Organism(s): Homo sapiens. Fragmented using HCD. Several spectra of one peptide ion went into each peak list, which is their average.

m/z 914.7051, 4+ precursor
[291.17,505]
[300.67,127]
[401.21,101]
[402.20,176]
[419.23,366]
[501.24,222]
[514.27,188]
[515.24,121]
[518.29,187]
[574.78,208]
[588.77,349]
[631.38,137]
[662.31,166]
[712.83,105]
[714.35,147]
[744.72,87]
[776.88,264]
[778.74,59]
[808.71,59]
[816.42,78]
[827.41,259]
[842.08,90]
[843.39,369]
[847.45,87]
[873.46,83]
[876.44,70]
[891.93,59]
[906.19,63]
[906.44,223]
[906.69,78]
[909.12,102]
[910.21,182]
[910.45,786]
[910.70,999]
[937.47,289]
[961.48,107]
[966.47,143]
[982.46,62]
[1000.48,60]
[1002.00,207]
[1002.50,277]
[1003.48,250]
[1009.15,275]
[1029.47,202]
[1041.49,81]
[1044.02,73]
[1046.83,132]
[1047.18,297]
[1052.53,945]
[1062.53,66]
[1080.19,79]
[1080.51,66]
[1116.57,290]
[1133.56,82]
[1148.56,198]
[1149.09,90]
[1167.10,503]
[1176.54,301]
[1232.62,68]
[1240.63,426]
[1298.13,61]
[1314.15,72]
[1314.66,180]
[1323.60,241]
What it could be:
#1 NRKDAEEWFFTKTEELNREVATNSELVQSGK: 99%
Calculated monoisotopic mass: 3654.7914 Da
Protein: Keratin, type I cytoskeletal 14 (KRT14, P02533)
Protein positions: 298-328
Stretches of unproven order: N1-D4, A5-E6, E15-L16, N17-E19, S24-E25, S29-K31
Explained peaks:
[291.17,505] <y3>
[300.67,127] <unassigned>
[401.21,101] <y4-H2O>
[402.20,176] <y4-NH3>
[419.23,366] <y4>
[501.24,222] <unassigned>
[514.27,188] <b4>
[515.24,121] <b8 2+>
[518.29,187] <y5>
[574.78,208] <unassigned>
[588.77,349] <b9 2+>
[631.38,137] <y6>
[662.31,166] <b10 2+>
[712.83,105] <b11 2+>
[714.35,147] <b6>
[744.72,87] <y20 3+>
[776.88,264] <b12 2+>
[778.74,59] <unassigned>
[808.71,59] <b19 3+>
[816.42,78] <y15 2+>
[827.41,259] <b13 2+>
[842.08,90] <unassigned>
[843.39,369] <b7>
[847.45,87] <y8>
[873.46,83] <unassigned>
[876.44,70] <y23 3+>
[891.93,59] <b14 2+>
[906.19,63] <unassigned>
[906.44,223] <unassigned>
[906.69,78] <unassigned>
[909.12,102] <unassigned>
[910.21,182] <p-H2O 4+>
[910.45,786] <p-NH3 4+>
[910.70,999] <p-NH3 4+ M+1>
[937.47,289] <y17 2+>
[961.48,107] <y9>
[966.47,143] <unassigned>
[982.46,62] <unassigned>
[1000.48,60] <unassigned>
[1002.00,207] <y18 2+>
[1002.50,277] <y18 2+ M+1>
[1003.48,250] <unassigned>
[1009.15,275] <b25 3+>
[1029.47,202] <b8>
[1041.49,81] <unassigned>
[1044.02,73] <y19-NH3 2+>
[1046.83,132] <b26 3+>
[1047.18,297] <b26 3+ M+1>
[1052.53,945] <y19 2+>
[1062.53,66] <y10>
[1080.19,79] <unassigned>
[1080.51,66] <unassigned>
[1116.57,290] <y20 2+>
[1133.56,82] <y11>
[1148.56,198] <unassigned>
[1149.09,90] <unassigned>
[1167.10,503] <y21 2+>
[1176.54,301] <b9>
[1232.62,68] <y12>
[1240.63,426] <y22 2+>
[1298.13,61] <unassigned>
[1314.15,72] <y23 2+>
[1314.66,180] <y23 2+ M+1>
[1323.60,241] <b10>